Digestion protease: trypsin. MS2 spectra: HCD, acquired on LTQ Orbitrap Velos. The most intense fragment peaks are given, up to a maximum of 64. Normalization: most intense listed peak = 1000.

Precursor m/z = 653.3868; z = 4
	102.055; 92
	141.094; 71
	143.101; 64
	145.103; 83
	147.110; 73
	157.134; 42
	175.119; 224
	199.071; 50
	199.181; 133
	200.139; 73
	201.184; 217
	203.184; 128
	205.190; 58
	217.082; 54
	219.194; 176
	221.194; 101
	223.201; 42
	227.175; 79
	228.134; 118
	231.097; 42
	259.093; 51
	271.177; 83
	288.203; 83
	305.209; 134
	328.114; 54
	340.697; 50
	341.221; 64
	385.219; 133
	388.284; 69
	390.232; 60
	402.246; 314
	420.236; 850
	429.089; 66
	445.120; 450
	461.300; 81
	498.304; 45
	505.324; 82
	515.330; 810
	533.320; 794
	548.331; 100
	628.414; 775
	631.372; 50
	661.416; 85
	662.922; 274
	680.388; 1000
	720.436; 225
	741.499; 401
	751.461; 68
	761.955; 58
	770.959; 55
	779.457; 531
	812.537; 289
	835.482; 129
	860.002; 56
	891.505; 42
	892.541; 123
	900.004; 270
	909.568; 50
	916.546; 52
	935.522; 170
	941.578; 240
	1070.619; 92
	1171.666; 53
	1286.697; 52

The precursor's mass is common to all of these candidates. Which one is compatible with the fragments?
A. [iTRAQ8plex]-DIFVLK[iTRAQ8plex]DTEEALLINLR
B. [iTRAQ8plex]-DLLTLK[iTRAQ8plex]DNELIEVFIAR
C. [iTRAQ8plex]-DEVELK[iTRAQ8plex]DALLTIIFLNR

The answer is A, [iTRAQ8plex]-DIFVLK[iTRAQ8plex]DTEEALLINLR. Looking at matched b and y ions, we get 24 for A, 3 for B and 3 for C.

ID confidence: confident, 99%
Assigned peaks: 680.388 is b3+; 420.236 is b1+; 515.330 is y4+; 533.320 is b2+; 628.414 is y5+; 779.457 is b4+; 741.499 is y6+; 402.246 is y3+; 812.537 is y7+; 662.922 is b6++; 900.004 is b10++; 941.578 is y8+; 720.436 is b7++; 175.119 is y1+; 935.522 is b11++; 305.209 is whole tag; 199.181 is int. LL-CO; 385.219 is y3-NH3+; 835.482 is b9++; 892.541 is b5+; 228.134 is int. IN; 548.331 is int. K[iTRAQ8plex]D; 1070.619 is y9+; 102.055 is Imm-E; 661.416 is int. LK[iTRAQ8plex]D; 288.203 is y2+; 271.177 is y2-NH3+; 505.324 is a2+; 227.175 is int. LL; 200.139 is int. IN-CO; 751.461 is a4+; 341.221 is int. LIN; 761.955 is b8-H2O++; 860.002 is y12++; 770.959 is b8++; 217.082 is int. DT; 1171.666 is y10+; 1286.697 is y11+; 916.546 is y13++; 259.093 is int. EE; 199.071 is int. DT-H2O; 498.304 is y4-NH3+; 891.505 is b10-NH3++; 231.097 is int. TE